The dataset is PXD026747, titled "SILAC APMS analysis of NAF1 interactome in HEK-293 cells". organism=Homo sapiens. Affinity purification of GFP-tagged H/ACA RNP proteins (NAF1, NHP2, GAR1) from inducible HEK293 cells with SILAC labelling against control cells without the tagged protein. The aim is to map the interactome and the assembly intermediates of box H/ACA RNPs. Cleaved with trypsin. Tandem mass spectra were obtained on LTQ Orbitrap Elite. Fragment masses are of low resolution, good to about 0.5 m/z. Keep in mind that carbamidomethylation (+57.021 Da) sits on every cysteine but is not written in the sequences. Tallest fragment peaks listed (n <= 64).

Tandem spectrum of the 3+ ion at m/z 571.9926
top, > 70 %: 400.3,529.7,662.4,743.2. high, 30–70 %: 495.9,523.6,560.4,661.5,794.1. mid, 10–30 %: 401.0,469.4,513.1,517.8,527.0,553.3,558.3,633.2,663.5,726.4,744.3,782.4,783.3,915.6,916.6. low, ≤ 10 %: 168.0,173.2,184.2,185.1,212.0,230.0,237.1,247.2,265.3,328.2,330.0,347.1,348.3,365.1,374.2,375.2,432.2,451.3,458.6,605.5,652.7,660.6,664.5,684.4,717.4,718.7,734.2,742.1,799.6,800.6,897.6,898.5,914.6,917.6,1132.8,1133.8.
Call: GATYGK[Label:2H(4)]PVHHGVNQLK[Label:2H(4)]
Probability: 0.99
Modified residues: a SILAC label on K6 and a SILAC label on K16 | Calculated monoisotopic mass: 1712.9562 Da | Share of listed intensity explained: 67% | Cleavages seen: 10 of 15 | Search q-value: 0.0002 | Species: Homo sapiens | Order taken from the database: P7-H9, V12-Q14, L15-K16
Peak annotations: 212.0 [b(3)-H2O], 230.0 [b(3)], 400.3 [y(7)^2+], 432.2 [b(5)-H2O], 458.6 [b(9)^2+], 495.9 [y(13)^3+], 517.8 [b(10)-H2O^2+], 527.0 [b(10)^2+], 529.7 [y(14)^3+], 553.3 [y(15)^3+], 605.5 [y(5)], 633.2 [y(11)^2+], 661.5 [y(12)^2+], 662.4 [y(6)], 663.5 [y(6) iso1], 726.4 [b(14)^2+], 743.2 [y(13)^2+], 782.4 [b(15)^2+ or y(7)-NH3], 799.6 [y(7)], 800.6 [y(7) iso1], 897.6 [b(9)-H2O], 915.6 [b(9)], 916.6 [b(9) iso1], 1132.8 [y(10)]